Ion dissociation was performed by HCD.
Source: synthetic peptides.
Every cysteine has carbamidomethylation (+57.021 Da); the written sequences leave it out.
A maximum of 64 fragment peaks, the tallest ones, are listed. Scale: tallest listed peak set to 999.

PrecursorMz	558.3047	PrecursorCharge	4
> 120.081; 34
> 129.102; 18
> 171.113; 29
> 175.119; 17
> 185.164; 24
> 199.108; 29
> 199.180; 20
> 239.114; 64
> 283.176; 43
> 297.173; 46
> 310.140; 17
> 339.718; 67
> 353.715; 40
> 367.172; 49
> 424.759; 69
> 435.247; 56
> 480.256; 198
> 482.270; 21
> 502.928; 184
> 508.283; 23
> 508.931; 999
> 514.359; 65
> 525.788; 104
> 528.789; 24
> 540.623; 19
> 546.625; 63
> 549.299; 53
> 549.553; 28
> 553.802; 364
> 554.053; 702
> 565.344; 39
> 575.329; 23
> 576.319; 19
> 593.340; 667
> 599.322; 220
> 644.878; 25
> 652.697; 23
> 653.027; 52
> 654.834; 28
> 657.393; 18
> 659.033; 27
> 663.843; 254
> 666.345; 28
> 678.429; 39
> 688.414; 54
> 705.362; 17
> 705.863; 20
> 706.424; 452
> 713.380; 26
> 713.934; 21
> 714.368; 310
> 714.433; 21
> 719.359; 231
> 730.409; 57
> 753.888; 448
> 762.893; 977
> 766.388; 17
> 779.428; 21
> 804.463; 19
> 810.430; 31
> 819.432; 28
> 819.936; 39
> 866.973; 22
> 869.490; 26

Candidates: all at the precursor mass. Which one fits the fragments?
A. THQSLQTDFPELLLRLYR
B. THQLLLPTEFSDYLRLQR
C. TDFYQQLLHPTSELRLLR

Answer: B
Ion matches (b and y): 3 for A, 18 for B and 1 for C.

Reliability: 99%
Labelled peaks: imm. F = 120.081; internal PT-CO = 171.113; y1 = 175.119; internal PT = 199.108; b2 = 239.114; b5²⁺ = 297.173; b6²⁺ = 353.715; b3 = 367.172; y6²⁺ = 424.759; b4 = 480.256; y7²⁺ = 482.270; b9-H2O²⁺ = 508.283; y12³⁺ = 508.931; y8²⁺ = 525.788; y13³⁺ = 546.625; prec-H2O⁴⁺ = 553.802; prec-NH3⁴⁺ = 554.053; a5 = 565.344; b5-H2O = 575.329; b5-NH3 = 576.319; b5 = 593.340; y9²⁺ = 599.322; y10-H2O²⁺ = 654.834; y10²⁺ = 663.843; a6 = 678.429; b6-H2O = 688.414; y11-H2O²⁺ = 705.362; y11-H2O²⁺ 13C = 705.863; b6 = 706.424; y11²⁺ = 714.368; y12-H2O²⁺ = 753.888; y12²⁺ = 762.893; y13-H2O²⁺ = 810.430; y13²⁺ = 819.432; y13²⁺ 13C = 819.936; y14-H2O²⁺ = 866.973